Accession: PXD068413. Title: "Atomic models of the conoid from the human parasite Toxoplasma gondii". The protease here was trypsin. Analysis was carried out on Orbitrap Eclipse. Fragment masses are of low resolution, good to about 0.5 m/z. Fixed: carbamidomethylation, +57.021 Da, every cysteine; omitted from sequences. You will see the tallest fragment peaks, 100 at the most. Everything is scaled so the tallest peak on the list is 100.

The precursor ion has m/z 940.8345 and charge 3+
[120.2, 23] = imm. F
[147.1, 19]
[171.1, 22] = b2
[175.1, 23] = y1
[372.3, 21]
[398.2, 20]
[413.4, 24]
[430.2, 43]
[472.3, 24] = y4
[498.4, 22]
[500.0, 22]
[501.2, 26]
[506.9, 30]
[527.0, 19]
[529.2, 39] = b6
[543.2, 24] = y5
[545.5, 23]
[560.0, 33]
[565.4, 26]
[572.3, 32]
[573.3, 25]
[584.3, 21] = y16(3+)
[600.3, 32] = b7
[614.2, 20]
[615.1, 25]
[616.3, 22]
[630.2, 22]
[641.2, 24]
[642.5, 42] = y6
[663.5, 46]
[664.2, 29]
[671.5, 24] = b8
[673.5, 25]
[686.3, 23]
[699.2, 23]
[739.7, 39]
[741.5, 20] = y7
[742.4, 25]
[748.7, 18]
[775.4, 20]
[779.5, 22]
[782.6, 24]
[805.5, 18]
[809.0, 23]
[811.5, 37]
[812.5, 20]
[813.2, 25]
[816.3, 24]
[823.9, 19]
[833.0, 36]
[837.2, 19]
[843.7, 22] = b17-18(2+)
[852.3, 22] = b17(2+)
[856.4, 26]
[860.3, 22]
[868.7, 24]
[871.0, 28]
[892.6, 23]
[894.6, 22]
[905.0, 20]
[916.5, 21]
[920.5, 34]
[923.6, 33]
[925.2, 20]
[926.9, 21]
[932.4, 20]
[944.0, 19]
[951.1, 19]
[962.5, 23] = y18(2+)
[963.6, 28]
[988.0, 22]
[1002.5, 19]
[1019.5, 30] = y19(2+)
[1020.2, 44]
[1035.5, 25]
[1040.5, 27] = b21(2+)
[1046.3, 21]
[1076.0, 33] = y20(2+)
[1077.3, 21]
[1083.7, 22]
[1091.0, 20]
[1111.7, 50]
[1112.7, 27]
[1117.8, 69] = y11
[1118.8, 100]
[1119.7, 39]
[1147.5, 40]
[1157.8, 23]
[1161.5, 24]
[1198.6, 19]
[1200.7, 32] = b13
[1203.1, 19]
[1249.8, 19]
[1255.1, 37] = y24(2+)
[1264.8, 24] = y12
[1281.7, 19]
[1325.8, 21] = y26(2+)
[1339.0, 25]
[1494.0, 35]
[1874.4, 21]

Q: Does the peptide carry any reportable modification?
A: No, nothing to report.

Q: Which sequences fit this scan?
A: VAAADTAAILSSELDQFPAAHVVALSPR (confidence 0.99)

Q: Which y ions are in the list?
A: y1, y4, y5, y6, y7, y11, y12, y16, y18, y19, y20, y24 and y26.

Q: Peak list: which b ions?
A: b2, b6, b7, b8, b13, b17 and b21.